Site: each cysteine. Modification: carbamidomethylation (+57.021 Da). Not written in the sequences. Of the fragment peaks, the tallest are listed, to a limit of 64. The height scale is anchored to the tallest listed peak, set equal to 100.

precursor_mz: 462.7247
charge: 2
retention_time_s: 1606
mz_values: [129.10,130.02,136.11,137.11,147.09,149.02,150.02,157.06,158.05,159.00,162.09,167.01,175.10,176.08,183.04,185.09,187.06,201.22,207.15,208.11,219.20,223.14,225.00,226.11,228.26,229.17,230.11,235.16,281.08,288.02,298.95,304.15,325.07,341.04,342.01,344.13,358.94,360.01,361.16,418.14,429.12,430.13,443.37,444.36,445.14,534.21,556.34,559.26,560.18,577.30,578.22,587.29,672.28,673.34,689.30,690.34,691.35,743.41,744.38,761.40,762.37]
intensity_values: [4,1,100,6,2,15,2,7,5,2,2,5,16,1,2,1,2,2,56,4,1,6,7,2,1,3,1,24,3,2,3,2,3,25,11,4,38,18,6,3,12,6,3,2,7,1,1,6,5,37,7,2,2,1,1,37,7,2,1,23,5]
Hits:
- YAIDTGER, secure
Chemical formula: C39H61N11O15
Calculated mass: 923.4349 Da
Precursor error: -0.0 ppm
Intensity explained: 42%
Cleavages seen: 6 of 7
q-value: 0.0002
From protein: Orotate phosphoribosyltransferase (pyrE, I7GB03)
Location: 46-53
Taxon: Mycolicibacterium smegmatis
Order not shown by the fragments: D4-T5
Peak assignments:
207.15	a2
577.30	y5
690.34	y6
235.16	b2
761.40	y7
175.10	y1
691.35	y6 13C
157.06	y1-H2O
578.22	y5 13C
361.16	y3
559.26	y5-H2O
762.37	y7 13C
344.13	y3-NH3
304.15	y2

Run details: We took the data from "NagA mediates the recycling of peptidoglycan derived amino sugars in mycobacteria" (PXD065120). Sample source (organism): Mycolicibacterium smegmatis. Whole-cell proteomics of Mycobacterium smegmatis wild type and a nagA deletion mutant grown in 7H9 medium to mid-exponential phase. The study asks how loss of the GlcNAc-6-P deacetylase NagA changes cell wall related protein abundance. Sample conditions: material: whole cells; medium: Middlebrook 7H9; time: mid-exponential phase (OD600 0.8); genotype: nagA deletion mutant. Protein cleavage by trypsin. Source instrument: Orbitrap Fusion. Fragments were measured at unit resolution, so match them within 0.5 m/z.